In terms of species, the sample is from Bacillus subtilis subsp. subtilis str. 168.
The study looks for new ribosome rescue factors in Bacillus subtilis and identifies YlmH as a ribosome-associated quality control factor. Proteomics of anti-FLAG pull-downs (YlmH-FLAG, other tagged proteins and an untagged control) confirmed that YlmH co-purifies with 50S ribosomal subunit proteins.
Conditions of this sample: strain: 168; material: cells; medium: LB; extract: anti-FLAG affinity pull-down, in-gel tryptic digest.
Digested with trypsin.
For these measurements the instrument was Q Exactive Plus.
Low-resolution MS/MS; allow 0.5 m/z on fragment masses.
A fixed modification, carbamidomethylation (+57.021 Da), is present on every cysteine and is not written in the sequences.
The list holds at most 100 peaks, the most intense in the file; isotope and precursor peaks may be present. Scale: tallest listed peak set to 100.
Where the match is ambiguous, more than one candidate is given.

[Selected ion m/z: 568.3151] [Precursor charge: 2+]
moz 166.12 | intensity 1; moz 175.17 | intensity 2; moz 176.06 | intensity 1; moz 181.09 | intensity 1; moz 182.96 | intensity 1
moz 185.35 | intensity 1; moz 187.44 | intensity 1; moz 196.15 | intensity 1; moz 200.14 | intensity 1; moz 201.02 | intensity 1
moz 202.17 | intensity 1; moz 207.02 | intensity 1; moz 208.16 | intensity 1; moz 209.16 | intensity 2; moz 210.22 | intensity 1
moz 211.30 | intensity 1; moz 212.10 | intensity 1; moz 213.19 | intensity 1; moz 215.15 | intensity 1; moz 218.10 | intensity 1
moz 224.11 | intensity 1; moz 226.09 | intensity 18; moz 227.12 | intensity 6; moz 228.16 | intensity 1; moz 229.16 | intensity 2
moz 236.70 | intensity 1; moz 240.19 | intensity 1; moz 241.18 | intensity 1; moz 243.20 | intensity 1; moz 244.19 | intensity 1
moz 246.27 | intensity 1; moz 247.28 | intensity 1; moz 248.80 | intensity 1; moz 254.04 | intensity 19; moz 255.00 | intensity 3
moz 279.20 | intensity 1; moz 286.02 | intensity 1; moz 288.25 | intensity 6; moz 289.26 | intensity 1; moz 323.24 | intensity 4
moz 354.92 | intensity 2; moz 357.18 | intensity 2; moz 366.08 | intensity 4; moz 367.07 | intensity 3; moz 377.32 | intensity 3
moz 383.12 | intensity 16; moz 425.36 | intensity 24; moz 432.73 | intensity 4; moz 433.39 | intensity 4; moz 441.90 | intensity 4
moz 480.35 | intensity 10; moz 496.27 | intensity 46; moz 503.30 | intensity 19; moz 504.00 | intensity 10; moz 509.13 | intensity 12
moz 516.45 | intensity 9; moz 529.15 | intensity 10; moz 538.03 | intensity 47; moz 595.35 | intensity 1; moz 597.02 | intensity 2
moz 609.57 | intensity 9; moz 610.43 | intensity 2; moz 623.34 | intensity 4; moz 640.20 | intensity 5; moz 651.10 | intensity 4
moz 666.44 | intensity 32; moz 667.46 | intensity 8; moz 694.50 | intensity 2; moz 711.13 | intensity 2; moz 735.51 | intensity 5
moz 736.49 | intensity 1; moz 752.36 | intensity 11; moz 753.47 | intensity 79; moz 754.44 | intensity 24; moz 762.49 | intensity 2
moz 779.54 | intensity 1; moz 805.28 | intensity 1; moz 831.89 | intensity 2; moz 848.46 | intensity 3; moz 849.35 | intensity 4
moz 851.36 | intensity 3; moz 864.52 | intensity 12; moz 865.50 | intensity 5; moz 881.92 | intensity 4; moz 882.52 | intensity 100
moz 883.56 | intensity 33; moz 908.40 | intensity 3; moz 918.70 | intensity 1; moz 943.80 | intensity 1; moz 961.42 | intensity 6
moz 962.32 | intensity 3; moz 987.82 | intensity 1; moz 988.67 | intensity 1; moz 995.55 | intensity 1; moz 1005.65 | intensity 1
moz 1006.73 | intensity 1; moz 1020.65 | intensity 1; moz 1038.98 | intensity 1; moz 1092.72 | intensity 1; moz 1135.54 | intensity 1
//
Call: [Delta:H(2)C(2)]-NIESGIAHIR, 80%
Peak labels: y1+ 175.17, y2+ 288.25, y3+ 425.36, y4+ 496.27, y5+ 609.57, y6+ 666.44, y7+ 753.47, y7++ 377.32, y8+ 882.52, y8++ 441.90, b2+ 254.04, b3+ 383.12, b6+ 640.20, b8+ 848.46, b9+ 961.42, y7-H2O+ 735.51, y8-H2O+ 864.52, b3-NH3+ 366.08, b5-H2O+ 509.13, b6-NH3+ 623.34, a2+ 226.09, y5+ 13C 610.43, y6+ 13C 667.46, y7-H2O+ 13C 736.49, y7+ 13C 754.44, y8+ 13C 883.56, b9+ 13C 962.32